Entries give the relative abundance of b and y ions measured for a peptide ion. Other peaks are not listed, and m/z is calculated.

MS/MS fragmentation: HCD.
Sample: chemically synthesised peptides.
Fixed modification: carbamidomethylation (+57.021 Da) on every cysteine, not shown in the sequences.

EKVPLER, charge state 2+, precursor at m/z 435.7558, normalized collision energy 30
<pre>
[175.1190 7] "y1"
[257.6528 7] "y4 2+"
[258.1448 6] "b2"
[304.1616 2] "y2"
[357.2133 18] "b3"
[371.2345 2] "y6 2+"
[417.2456 3] "y3"
[514.2984 100] "y4"
[613.3668 28] "y5"
</pre>

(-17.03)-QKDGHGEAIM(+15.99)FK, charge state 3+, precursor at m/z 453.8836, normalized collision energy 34
<pre>
[147.1128 84] "y1"
[240.1343 38] "b2"
[275.1244 100] "b5 2+"
[277.6540 2] "y4 2+"
[294.1812 81] "y2"
[303.6352 30] "b6 2+"
[355.1612 25] "b3"
[368.1565 34] "b7 2+"
[403.6750 42] "b8 2+"
[412.1827 12] "b4"
[441.2166 54] "y3"
[460.2170 23] "b9 2+"
[474.7340 23] "y8 2+"
[503.2448 14] "y9 2+"
[533.7347 3] "b10 2+"
[549.2416 25] "b5"
[554.3007 21] "y4"
[560.7582 32] "y10 2+"
[606.2631 13] "b6"
[607.2690 2] "b11 2+"
[625.3378 40] "y5"
[735.3057 16] "b7"
[754.3804 8] "y6"
[806.3428 41] "b8"
[811.4019 26] "y7"
[919.4268 17] "b9"
[1066.4623 3] "b10"
</pre>

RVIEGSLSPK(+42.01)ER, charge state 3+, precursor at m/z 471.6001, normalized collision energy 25
<pre>
[175.1190 2] "y1"
[286.1635 45] "y4 2+"
[304.1616 2] "y2"
[321.6821 4] "b6 2+"
[329.6796 22] "y5 2+"
[369.2609 2] "b3"
[378.2242 1] "b7 2+"
[386.2216 2] "y6 2+"
[421.7402 17] "b8 2+"
[474.2671 6] "y3"
[498.3035 5] "b4"
[555.3250 10] "b5"
[571.3198 100] "y4"
[642.3569 51] "b6"
[658.3519 48] "y5"
[755.4410 39] "b7"
[771.4359 5] "y6"
[842.4730 14] "b8"
</pre>

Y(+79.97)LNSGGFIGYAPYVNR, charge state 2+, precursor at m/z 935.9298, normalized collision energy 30
<pre>
[175.1190 7] "y1"
[289.1619 9] "y2"
[357.1210 9] "b2"
[388.2303 3] "y3"
[558.1960 3] "b4"
[648.3464 60] "y5"
[719.3835 37] "y6"
[819.3073 4] "b7"
[882.4468 19] "y7"
[939.4683 100] "y8"
[1052.5524 36] "y9"
[1199.6207 12] "y10"
[1256.6422 19] "y11"
[1313.6637 26] "y12"
[1400.6957 22] "y13"
</pre>

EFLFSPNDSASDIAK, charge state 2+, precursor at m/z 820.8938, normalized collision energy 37
<pre>
[147.1128 8] "y1"
[218.1499 16] "y2"
[277.1183 100] "b2"
[331.2340 11] "y3"
[390.2024 18] "b3"
[446.2609 9] "y4"
[509.2460 10] "y10 2+"
[533.2930 21] "y5"
[552.7620 2] "y11 2+"
[604.3301 11] "y6"
[691.3621 20] "y7"
[806.3890 11] "y8"
[920.4319 11] "y9"
[1017.4847 42] "y10"
[1104.5167 23] "y11"
[1251.5852 10] "y12"
[1364.6692 1] "y13"
</pre>